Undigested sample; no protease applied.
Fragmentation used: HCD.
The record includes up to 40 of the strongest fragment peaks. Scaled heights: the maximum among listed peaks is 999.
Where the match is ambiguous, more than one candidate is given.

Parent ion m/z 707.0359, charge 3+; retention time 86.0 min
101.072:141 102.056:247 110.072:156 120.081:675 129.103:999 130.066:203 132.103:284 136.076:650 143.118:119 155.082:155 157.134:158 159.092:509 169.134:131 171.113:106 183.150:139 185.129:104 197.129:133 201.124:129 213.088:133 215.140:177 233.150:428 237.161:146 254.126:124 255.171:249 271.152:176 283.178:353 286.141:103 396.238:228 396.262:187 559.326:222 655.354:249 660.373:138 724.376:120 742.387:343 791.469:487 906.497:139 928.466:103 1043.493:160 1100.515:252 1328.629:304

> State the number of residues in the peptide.
Residue count: 19.

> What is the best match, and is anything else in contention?
NRPSSISWDGLDPGKLYTL (0.99)

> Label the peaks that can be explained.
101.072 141 unknown
102.056 247 unknown
110.072 156 unknown
120.081 675 unknown
129.103 999 unknown
130.066 203 unknown
132.103 284 y1
136.076 650 imm Y
143.118 119 internal GL-CO
155.082 155 internal PG
157.134 158 unknown
159.092 509 imm W
169.134 131 unknown
171.113 106 internal GL
183.150 139 unknown
185.129 104 unknown
197.129 133 unknown
201.124 129 internal SI
213.088 133 internal DP
215.140 177 y2-H2O
233.150 428 y2
237.161 146 unknown
254.126 124 b2-NH3
255.171 249 unknown
271.152 176 b2
283.178 353 internal PGK
286.141 103 internal DGL
396.238 228 y7 2+
396.262 187 internal PGKL
559.326 222 internal PGKLY
655.354 249 b6
660.373 138 internal PGKLYT
724.376 120 b7-H2O
742.387 343 b7
791.469 487 y7
906.497 139 y8
928.466 103 b8
1043.493 160 b9
1100.515 252 b10
1328.629 304 b12

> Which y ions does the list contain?
y1, y2, y7 and y8.

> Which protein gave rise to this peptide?
Phosphatidylethanolamine-binding protein 1 (Pebp1, P70296), residues 48 to 66.

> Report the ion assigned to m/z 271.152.
That peak, m/z 271.152, is b2: the first 2 residues (NR), charge 1+.

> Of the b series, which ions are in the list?
b2, b6, b7, b8, b9, b10 and b12.